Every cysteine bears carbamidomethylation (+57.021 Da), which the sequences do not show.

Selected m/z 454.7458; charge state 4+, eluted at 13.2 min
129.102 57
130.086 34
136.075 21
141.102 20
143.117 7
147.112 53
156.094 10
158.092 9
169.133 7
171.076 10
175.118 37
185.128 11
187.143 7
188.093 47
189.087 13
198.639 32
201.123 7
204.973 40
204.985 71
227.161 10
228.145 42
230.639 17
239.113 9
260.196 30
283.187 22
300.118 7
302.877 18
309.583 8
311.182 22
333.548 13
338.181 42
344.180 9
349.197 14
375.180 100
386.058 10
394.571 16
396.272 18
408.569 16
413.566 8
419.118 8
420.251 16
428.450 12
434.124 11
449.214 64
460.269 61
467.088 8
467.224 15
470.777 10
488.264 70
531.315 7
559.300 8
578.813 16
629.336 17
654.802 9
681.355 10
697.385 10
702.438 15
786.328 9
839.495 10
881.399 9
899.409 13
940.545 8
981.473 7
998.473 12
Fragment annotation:
  129.102 y1-18
  130.086 y1-17
  147.112 y1
  188.093 b3^2
  228.145 b2
  260.196 y2
  311.182 b3-64
  344.180 int. TEL
  375.180 b3
  420.251 y7^2
  460.269 a4
  470.777 y8^2
  488.264 b4
  559.300 b5
  578.813 y10^2
  629.336 y11^2
  702.438 y6
  839.495 y7
  940.545 y8
ID: RAM[Oxidation]IATSETHTELVIK [0.99]
Modifications: oxidation on M3
Formula: C77H134N22O26S
Calculated monoisotopic mass: 1814.9560 Da
Precursor mass error: -1.1 ppm
Order not shown by the fragments: R1-A2, S7-E8, T11-V14

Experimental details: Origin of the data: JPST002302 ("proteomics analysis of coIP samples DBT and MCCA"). Origin (species): Mus musculus. Recorded for this sample: treatment: anti-MCCA antibody pull-down. Digested with trypsin. MS/MS on Q Exactive, fragmentation by HCD.